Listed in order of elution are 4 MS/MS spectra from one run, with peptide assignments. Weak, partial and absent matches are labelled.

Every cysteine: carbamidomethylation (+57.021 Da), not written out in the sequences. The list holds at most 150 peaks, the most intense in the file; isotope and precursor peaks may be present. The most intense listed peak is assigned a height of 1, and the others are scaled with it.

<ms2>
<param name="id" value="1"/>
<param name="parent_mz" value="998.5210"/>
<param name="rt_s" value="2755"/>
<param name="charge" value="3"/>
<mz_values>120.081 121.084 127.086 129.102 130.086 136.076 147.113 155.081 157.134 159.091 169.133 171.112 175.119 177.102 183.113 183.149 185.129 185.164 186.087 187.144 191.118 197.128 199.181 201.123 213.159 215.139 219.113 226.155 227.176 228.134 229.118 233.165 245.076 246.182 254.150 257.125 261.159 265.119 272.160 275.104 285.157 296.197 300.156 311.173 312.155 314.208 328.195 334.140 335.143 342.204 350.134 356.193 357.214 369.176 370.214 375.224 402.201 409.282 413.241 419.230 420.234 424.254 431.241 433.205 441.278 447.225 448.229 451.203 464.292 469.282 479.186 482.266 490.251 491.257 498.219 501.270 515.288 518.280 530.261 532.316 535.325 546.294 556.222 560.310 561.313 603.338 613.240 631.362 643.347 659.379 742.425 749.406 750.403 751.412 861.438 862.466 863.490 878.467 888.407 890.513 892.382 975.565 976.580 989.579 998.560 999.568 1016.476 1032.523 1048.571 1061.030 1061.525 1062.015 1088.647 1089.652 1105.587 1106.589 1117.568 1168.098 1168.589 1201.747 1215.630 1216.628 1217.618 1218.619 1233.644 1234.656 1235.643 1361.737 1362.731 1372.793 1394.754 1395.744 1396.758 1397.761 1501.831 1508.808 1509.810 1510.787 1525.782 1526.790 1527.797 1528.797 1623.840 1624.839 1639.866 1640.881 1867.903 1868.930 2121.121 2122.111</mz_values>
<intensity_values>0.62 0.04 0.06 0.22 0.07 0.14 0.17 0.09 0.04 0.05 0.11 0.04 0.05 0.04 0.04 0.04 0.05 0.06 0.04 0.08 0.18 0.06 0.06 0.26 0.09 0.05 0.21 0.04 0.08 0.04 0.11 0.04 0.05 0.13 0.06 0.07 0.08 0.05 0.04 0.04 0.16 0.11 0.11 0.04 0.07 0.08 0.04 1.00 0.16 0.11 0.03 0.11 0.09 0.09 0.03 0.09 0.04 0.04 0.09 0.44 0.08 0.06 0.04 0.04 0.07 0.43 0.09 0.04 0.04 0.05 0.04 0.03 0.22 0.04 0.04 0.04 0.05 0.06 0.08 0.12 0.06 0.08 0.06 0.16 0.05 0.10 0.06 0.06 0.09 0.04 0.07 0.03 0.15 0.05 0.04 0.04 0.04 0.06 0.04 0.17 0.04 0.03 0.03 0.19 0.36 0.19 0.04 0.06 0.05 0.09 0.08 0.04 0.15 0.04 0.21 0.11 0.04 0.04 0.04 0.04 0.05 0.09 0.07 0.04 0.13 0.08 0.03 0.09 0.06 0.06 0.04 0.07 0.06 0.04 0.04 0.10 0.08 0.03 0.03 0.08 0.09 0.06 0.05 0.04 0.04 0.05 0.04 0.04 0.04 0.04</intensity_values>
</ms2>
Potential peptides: no reliable match

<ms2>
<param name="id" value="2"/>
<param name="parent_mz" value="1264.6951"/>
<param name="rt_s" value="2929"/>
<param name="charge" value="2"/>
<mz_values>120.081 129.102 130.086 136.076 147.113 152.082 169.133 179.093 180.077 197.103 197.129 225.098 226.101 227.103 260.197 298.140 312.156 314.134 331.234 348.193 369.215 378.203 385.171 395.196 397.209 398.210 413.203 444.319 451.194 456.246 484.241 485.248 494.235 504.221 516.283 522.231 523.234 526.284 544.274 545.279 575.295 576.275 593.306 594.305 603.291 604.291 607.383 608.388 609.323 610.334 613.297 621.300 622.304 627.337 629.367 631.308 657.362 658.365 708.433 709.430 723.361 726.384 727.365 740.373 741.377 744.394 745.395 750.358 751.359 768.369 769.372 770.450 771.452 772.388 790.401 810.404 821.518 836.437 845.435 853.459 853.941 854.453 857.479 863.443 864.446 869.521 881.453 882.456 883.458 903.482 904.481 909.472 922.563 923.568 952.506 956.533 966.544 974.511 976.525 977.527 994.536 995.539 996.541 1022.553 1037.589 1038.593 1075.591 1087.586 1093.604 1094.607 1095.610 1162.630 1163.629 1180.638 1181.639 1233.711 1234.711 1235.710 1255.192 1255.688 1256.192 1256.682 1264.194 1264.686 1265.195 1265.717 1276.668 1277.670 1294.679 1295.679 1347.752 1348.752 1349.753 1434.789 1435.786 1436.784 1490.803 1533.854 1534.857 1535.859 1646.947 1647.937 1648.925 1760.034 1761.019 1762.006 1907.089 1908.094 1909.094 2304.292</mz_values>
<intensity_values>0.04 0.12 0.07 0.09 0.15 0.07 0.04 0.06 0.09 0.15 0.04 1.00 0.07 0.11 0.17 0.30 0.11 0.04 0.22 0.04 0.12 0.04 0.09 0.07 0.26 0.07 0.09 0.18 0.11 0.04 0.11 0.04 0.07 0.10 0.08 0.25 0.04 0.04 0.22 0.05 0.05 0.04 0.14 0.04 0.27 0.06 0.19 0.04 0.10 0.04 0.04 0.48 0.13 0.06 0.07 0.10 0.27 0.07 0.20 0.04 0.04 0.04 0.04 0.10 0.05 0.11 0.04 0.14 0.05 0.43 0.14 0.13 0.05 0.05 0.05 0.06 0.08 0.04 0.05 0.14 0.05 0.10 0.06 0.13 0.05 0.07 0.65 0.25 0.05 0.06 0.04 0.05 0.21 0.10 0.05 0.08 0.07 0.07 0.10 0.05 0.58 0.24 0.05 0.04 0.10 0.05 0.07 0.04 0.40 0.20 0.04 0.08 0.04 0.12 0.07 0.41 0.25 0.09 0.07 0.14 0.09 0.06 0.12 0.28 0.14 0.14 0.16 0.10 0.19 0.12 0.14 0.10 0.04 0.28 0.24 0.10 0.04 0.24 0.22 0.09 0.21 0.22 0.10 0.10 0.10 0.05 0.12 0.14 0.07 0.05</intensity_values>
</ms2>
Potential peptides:
1) HSPEAVFIIVSNPVDTLTYLALK picked at isotope +1: 99%
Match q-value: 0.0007
Residues the ladder does not order: H1-S2, P3-E4, P13-V14
Assigned peaks: b2 at 225.098; b8 at 881.453; b9 at 994.536; b6 at 621.300; b7 at 768.369; y11 at 1233.711; b10 at 1093.604; internal PEA at 298.140; y13 at 1434.789; p++ isotope at 1264.686; internal PEAVFI at 657.362; b6-H2O at 603.291; internal PEAV at 397.209; y11 isotope at 1234.711; b5 at 522.231; b8 isotope at 882.456; y14 at 1533.854; y13 isotope at 1435.786; b9 isotope at 995.539; y3 at 331.234; internal PEAVF at 544.274; y15 isotope at 1647.937; y14 isotope at 1534.857; y15 at 1646.947; y8 at 922.563; y6 at 708.433; b10 isotope at 1094.607; b12 at 1294.679; y5 at 607.383; y4 at 444.319; y2 at 260.197; b12-H2O at 1276.668; a2 at 197.103; y1 at 147.113; a8 at 853.459; b7-H2O at 750.358; b7 isotope at 769.372; p-NH3++ at 1255.688; a6 at 593.306; y17 isotope at 1908.094; p++ 2nd isotope at 1265.195; y12 at 1347.752; b8-H2O at 863.443; b6 isotope at 622.304; p++ at 1264.194; b11 at 1180.638; b12 isotope at 1295.679; y1-H2O at 129.102; y17 at 1907.089; b4 at 451.194; internal PVD at 312.156; internal PE at 227.103; b12-H2O isotope at 1277.670; y16 at 1760.034; y13 2nd isotope at 1436.784; a7 at 740.373; b5-H2O at 504.221; y12 isotope at 1348.752; y9 at 1037.589; b9-H2O at 976.525; y8 isotope at 923.568; y14 2nd isotope at 1535.859; internal SPEA at 385.171; p-NH3++ isotope at 1256.192; immonium Y at 136.076; internal PVDT at 413.203; y11 2nd isotope at 1235.710; y7 at 821.518; b11-H2O at 1162.630; p-H2O++ at 1255.192; b11 isotope at 1181.639; a9 at 966.544; internal PEAVFI isotope at 658.365; b2 isotope at 226.101; y17 2nd isotope at 1909.094; internal PEAV isotope at 398.210; b10-H2O at 1075.591; y1-NH3 at 130.086; a5 at 494.235; b6-H2O isotope at 604.291; internal PVDTLT at 627.337; y9 isotope at 1038.593; internal PEAVF isotope at 545.279; b9-H2O isotope at 977.527; b8-H2O isotope at 864.446; a7 isotope at 741.377; b9 2nd isotope at 996.541; b16++ at 853.941; b16-NH3++ at 845.435; b7-H2O isotope at 751.359; b8 2nd isotope at 883.458; b5 isotope at 523.234; y5 isotope at 608.388; y6 isotope at 709.430; b14 at 1490.803; internal PVDTL at 526.284; b10 2nd isotope at 1095.610; b11-H2O isotope at 1163.629; internal YLA at 348.193; internal LTY at 378.203; y12 2nd isotope at 1349.753; internal SPE at 314.134; immonium F at 120.081; internal PV-CO at 169.133; a6 isotope at 594.305; internal PV at 197.129

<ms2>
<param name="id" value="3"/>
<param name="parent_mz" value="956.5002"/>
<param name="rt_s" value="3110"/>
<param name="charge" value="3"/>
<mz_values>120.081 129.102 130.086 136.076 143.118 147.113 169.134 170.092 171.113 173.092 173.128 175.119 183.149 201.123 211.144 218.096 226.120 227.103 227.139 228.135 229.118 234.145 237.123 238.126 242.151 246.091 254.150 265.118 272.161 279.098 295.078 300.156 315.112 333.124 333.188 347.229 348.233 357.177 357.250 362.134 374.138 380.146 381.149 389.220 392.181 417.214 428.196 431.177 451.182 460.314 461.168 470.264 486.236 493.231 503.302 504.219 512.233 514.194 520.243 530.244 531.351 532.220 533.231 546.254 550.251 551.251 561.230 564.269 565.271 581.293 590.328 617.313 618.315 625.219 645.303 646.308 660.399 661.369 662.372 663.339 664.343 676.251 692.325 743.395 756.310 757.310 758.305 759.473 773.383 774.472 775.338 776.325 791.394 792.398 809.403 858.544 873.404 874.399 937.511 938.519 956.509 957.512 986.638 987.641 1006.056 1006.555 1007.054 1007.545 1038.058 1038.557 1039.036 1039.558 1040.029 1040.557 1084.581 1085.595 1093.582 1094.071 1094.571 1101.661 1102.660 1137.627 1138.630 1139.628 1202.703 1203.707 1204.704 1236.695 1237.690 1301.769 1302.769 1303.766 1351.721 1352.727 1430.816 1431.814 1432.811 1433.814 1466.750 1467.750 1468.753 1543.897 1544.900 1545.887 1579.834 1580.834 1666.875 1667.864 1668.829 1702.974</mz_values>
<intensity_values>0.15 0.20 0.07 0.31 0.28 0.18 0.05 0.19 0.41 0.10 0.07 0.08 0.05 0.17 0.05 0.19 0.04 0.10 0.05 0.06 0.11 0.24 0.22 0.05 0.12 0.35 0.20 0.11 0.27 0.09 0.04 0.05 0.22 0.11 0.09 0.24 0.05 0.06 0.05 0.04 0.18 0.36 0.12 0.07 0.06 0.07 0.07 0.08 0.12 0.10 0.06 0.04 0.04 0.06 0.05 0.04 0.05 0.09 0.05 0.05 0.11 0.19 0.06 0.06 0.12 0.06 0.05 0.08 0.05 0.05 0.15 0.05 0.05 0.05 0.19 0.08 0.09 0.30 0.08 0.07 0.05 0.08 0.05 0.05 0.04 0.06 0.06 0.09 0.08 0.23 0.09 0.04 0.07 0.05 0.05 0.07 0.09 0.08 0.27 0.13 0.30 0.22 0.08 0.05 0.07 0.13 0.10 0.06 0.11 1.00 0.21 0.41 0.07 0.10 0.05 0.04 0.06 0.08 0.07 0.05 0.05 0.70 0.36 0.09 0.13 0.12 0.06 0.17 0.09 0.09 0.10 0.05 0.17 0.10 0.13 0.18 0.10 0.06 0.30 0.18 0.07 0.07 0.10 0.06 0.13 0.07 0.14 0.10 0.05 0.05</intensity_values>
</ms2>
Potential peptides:
1) VATYDLQPEM(+15.99)SAIEVTDKVVEAILSK picked at isotope +2: 99%
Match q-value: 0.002
Residues the ladder does not order: V1-A2, Y4-D5, P8-A12, K18-V20
Assigned peaks: y19++ isotope at 1038.557; b2 at 171.113; internal TYD at 380.146; immonium Y at 136.076; a2 at 143.118; b3 at 272.161; y3 at 347.229; y2 at 234.145; b3-H2O at 254.150; y1-H2O at 129.102; internal PEM(+15.99) at 374.138; y1 at 147.113; y13 isotope at 1431.814; y19-CH4SO++ isotope at 1006.555; y13 at 1430.816; y11 at 1202.703; internal ATYD at 451.182; b5 at 550.251; internal TYD isotope at 381.149; y11 isotope at 1203.707; y5 at 531.351; y19++ at 1038.058; y13 2nd isotope at 1432.811; y14 isotope at 1544.900; y12 isotope at 1302.769; y4 at 460.314; y19-CH4SO++ 2nd isotope at 1007.054; y6 at 660.399; y12 at 1301.769; b7-H2O at 773.383; y9 at 986.638; y1-NH3 at 130.086; y14 at 1543.897; b7 at 791.394; b6 at 663.339; y19-CH4SO++ at 1006.056; b4-H2O at 417.214; internal TYDL at 493.231; y20-NH3++ at 1093.582; internal DLQ at 357.177; internal PEM(+15.99)S at 461.168; y11 2nd isotope at 1204.704; internal YDL at 392.181; y13 3rd isotope at 1433.814; b5 isotope at 551.251; y3 isotope at 348.233; internal VEA at 300.156; y12 2nd isotope at 1303.766; y10 at 1101.661; b7 isotope at 792.398; internal YDLQ at 520.243; b6 isotope at 664.343; y9 isotope at 987.641; y10 isotope at 1102.660; internal TYD-H2O at 362.134

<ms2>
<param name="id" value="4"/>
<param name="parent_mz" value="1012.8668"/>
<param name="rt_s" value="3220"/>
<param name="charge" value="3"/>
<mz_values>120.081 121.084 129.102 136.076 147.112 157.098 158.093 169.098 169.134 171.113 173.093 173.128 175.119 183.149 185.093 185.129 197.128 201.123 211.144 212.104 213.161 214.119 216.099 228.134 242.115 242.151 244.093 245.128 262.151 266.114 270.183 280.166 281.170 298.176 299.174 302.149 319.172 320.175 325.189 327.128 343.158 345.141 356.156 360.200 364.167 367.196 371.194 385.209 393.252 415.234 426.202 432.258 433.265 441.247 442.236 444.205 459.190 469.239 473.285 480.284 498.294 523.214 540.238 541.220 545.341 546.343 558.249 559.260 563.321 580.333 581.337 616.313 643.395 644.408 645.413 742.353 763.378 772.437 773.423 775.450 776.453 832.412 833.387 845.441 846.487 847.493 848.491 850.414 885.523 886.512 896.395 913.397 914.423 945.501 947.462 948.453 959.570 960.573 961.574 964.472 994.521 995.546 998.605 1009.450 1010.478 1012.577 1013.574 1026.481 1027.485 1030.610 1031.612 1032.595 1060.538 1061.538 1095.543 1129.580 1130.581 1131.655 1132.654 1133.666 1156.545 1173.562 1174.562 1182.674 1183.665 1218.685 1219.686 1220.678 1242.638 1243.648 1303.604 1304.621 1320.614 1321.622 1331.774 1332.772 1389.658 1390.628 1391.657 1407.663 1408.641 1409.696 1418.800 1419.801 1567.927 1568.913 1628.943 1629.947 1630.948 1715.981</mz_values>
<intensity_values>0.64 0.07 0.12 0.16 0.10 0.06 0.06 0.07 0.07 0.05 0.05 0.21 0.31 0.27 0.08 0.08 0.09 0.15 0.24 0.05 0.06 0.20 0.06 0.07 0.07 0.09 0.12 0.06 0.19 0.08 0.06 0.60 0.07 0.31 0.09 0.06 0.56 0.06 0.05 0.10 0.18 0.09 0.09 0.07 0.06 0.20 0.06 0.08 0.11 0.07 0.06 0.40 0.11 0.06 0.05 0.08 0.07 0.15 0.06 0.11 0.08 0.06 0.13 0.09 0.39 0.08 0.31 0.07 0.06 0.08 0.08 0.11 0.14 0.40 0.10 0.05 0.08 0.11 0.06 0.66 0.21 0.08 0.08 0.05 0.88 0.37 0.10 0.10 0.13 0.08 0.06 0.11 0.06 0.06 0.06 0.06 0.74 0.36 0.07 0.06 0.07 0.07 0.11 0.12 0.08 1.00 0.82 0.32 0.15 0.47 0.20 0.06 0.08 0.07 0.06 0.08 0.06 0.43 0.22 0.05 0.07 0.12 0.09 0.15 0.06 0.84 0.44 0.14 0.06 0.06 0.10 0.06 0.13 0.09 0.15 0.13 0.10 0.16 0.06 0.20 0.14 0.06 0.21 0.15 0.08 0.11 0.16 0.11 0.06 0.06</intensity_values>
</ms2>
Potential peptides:
1) VNETNPSGNIFFSPLSISTALAMVLLGSR picked at isotope +1: 99%
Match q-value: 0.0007
Protein's organism: Gallus gallus
Residues the ladder does not order: V1-N2, P6-N9, P14-L15
Assigned peaks: y8 at 846.487; y12 at 1218.685; y9 at 959.570; y7 at 775.450; immonium F at 120.081; internal SPL-H2O at 280.166; y3 at 319.172; y10 at 1030.610; y12 isotope at 1219.686; y11 at 1131.655; y4 at 432.258; y6 at 644.408; y5 at 545.341; y8 isotope at 847.493; y9 isotope at 960.573; b10 at 1026.481; b5 at 558.249; y1 at 175.119; internal SPL at 298.176; internal PL-CO at 183.149; internal PL at 211.144; y11 isotope at 1132.654; y7 isotope at 776.453; y14 at 1418.800; internal LS-CO at 173.128; b2 at 214.119; y10 isotope at 1031.612; b13 at 1407.663; y2 at 262.151; b3 at 343.158; b13-NH3 at 1390.628; y16 at 1628.943; internal PSGNI at 469.239; internal LS at 201.123; y13 at 1331.774; b10 isotope at 1027.485; y14 isotope at 1419.801; b12 at 1320.614; b5-H2O at 540.238; y13 isotope at 1332.772; internal NE at 244.093; b10-NH3 at 1009.450; b11 at 1173.562; y9++ at 480.284; internal PSGNIF at 616.313; b9 at 913.397; y4 isotope at 433.265; y16 isotope at 1629.947; b13-H2O at 1389.658; internal NET-H2O at 327.128; y6 isotope at 645.413; y8 2nd isotope at 848.491; b12-NH3 at 1303.604; b5-NH3 at 541.220; internal NET at 345.141; b11 isotope at 1174.562; internal NPSG at 356.156; b12 isotope at 1321.622; internal PS at 185.093; b4 at 444.205; internal SPLS at 385.209; y5 isotope at 546.343; internal PLSIS at 498.294; internal AL at 185.129; internal PSG at 242.115; y4-NH3 at 415.234; immonium F isotope at 121.084; y9 2nd isotope at 961.574; internal SPL-H2O isotope at 281.170; internal NI at 228.134; y17 at 1715.981; y3-NH3 at 302.149; internal VL at 213.161; y3 isotope at 320.175; b4-H2O at 426.202; y16 2nd isotope at 1630.948; internal PS-CO at 157.098; internal TN at 216.099; y1-NH3 at 158.093; y2-NH3 at 245.128; internal LG at 171.113; internal TA at 173.093; internal NP at 212.104; y11 2nd isotope at 1133.666

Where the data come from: The protein sample was treated with trypsin for digestion. MS instrument: Q Exactive HF | fragmentation: HCD.